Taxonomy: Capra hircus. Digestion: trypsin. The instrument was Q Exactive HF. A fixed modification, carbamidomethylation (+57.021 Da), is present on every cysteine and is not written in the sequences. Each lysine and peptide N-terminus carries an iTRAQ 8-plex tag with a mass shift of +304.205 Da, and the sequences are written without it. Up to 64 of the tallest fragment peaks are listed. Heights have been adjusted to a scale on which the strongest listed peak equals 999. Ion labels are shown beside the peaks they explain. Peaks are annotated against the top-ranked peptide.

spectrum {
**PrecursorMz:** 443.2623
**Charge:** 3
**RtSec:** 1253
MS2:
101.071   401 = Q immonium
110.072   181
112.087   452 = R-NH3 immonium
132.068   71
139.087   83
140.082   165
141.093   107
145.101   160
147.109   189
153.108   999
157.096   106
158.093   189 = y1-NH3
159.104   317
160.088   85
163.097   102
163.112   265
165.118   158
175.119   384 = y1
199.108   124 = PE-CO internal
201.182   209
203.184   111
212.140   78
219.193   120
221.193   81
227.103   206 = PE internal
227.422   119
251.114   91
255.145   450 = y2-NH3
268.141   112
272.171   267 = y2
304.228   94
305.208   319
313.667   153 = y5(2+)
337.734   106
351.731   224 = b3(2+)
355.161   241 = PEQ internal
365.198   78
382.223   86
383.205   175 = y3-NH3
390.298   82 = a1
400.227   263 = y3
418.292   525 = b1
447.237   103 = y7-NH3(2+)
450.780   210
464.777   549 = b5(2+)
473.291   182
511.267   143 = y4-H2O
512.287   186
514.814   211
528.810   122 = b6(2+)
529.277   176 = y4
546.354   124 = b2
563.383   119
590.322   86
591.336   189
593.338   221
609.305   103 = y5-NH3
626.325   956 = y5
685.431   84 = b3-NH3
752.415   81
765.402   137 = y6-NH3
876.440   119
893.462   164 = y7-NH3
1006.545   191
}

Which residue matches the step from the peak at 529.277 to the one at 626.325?
The spacing of 97.048 matches proline (P), whose residue mass is 97.053.

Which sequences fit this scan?
LQRPEQPR (confident)

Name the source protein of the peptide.
Golgi integral membrane protein 4 (A0A8C2NH80), residues 650 to 657; it is shared, with other genes numbering 10.

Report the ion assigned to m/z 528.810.
m/z 528.810 = b6(2+); the first 6 residues (LQRPEQ), charge 2+.

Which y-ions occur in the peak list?
y1, y2, y3, y4 and y5.

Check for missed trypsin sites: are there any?
Zero missed sites.